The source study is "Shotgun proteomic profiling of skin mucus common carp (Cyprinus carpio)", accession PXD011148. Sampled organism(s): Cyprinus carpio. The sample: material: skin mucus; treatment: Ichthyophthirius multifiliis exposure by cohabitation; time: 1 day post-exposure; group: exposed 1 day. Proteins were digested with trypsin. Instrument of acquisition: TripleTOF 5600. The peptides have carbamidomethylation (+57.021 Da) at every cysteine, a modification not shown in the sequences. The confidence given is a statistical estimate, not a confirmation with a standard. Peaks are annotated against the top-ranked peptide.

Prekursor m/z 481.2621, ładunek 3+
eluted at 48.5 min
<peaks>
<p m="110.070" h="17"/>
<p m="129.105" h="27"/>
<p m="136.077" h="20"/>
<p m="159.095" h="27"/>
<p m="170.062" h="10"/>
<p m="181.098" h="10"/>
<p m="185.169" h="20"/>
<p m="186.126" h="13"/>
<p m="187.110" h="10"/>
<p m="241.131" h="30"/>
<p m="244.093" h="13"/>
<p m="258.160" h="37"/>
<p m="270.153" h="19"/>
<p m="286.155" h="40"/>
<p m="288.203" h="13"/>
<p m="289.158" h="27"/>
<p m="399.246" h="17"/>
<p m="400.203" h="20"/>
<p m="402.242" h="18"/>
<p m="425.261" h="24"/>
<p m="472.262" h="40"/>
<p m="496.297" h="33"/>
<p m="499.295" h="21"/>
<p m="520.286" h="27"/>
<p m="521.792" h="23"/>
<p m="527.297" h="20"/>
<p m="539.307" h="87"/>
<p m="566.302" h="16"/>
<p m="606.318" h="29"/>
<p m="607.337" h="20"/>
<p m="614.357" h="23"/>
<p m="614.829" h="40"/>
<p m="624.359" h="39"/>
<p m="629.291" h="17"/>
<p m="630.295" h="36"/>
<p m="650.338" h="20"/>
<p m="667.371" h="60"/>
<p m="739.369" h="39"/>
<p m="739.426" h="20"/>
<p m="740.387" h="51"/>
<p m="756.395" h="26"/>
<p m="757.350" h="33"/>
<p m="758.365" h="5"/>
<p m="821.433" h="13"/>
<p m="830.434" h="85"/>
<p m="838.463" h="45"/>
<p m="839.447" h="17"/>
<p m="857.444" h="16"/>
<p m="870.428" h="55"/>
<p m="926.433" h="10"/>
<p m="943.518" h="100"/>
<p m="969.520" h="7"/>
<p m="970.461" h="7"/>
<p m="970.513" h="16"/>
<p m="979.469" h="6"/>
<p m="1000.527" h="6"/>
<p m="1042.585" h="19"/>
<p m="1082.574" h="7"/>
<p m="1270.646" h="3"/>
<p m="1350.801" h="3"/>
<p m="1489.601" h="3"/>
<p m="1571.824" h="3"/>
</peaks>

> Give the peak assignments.
110.070 = imm. H; 136.077 = imm. Y; 186.126 = a3; 258.160 = internal-VW-CO; 270.153 = y4^2+; 286.155 = internal-VW; 289.158 = y2; 400.203 = b4; 402.242 = y3; 472.262 = y7^2+; 521.792 = y8^2+; 539.307 = y4; 606.318 = y9-NH3^2+; 614.829 = y9^2+; 650.338 = y5-NH3; 667.371 = y5; 830.434 = y6; 943.518 = y7; 1042.585 = y8

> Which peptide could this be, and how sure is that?
GGVWVLYQHINR
Match probability: 99%

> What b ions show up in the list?
b4.

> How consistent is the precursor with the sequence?
Taking 481.2615 as the calculated m/z, the error equals +1.3 ppm.

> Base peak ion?
m/z 943.518: y7, the last 7 residues (LYQHINR), charge 1+.

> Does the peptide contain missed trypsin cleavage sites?
None were missed.